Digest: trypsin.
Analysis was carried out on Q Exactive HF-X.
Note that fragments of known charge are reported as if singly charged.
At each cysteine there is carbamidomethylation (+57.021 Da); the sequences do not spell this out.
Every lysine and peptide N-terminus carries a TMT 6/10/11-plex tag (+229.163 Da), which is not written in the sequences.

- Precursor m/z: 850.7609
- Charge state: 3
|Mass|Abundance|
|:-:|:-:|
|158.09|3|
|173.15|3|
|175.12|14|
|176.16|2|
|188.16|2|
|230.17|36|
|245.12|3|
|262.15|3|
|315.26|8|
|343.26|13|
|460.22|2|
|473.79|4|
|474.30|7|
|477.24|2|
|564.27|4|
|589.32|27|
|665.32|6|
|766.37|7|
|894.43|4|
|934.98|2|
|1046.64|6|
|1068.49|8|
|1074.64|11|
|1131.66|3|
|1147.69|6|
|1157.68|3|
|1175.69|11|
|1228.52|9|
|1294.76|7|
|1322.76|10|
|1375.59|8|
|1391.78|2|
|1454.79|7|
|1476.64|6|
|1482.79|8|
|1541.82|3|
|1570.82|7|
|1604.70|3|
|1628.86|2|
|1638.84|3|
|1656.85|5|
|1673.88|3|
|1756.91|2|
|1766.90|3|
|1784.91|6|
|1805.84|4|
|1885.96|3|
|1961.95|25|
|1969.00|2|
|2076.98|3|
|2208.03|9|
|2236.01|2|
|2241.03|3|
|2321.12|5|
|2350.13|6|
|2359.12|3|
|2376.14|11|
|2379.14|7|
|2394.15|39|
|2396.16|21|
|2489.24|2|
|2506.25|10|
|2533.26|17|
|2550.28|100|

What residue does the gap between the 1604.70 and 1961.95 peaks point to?
It works out to 357.25, which fits lysine (K) with a TMT 6/10/11-plex tag (residue mass 357.26).

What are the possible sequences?
  LMDKQTFCSSQTTSNTSR, high

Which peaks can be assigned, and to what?
158.09 → y1-NH3
175.12 → y1
230.17 → whole tag
245.12 → y2-NH3
262.15 → y2
315.26 → a1
343.26 → b1
460.22 → y4-NH3
473.79 → b4²⁺
474.30 → b2
477.24 → y4
564.27 → y5
589.32 → b3
665.32 → y6
766.37 → y7
894.43 → y8
934.98 → b12-NH3²⁺
1046.64 → a5
1068.49 → y10
1074.64 → b5
1147.69 → a6
1157.68 → b6-H2O
1175.69 → b6
1228.52 → y11
1294.76 → a7
1322.76 → b7
1375.59 → y12
1454.79 → a8
1476.64 → y13
1482.79 → b8
1604.70 → y14
1628.86 → a10
1638.84 → b10-H2O
1656.85 → b10
1756.91 → a11
1766.90 → b11-H2O
1784.91 → b11
1885.96 → b12
1961.95 → y15
1969.00 → b13-H2O
2076.98 → y16
2208.03 → y17
2359.12 → b17-NH3
2550.28 → prec

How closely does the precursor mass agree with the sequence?
Computed m/z 850.7613, giving -0.4 ppm error.